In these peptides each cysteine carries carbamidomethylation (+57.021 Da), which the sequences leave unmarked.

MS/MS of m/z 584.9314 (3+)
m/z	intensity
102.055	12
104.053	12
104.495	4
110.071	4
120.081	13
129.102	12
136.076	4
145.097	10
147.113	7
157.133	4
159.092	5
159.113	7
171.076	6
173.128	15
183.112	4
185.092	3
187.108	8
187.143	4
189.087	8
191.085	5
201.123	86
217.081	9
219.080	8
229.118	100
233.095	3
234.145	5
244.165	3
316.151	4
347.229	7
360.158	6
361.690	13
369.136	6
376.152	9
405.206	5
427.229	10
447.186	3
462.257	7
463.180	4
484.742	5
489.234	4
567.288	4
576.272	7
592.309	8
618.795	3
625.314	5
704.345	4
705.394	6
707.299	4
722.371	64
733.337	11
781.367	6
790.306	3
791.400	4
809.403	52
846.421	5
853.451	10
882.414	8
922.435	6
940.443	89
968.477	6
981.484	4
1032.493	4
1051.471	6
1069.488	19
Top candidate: TDEGNGFWIGHSYNR
Match confidence: 0.90
Chemical formula: C77H105N23O25 | Explained intensity: 10% | Bonds covered: 5 of 14 | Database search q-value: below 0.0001 | Observed mass: 1751.772 Da
Fragment assignments: 102.06 -> imm. E, 110.07 -> imm. H, 120.08 -> imm. F, 136.08 -> imm. Y, 159.09 -> imm. W, 189.09 -> a2, 217.08 -> b2, 618.80 -> y10^2+, 733.34 -> y6, 846.42 -> y7, 1032.49 -> y8
Another precursor seems to contribute: VEMSPYDLSK (2+), giving 147.11 -> y1, 229.12 -> b2, 234.15 -> y2, 347.23 -> y3, 360.16 -> b3, 462.26 -> y4, 625.31 -> y5, 722.37 -> y6, 809.40 -> y7, 940.44 -> y8, 1069.49 -> y9

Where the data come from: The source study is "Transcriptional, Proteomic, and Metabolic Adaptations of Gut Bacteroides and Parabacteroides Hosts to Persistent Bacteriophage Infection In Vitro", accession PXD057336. The sample was digested using trypsin. The fragmentation method was HCD, and the measurements were made on Orbitrap Exploris 480.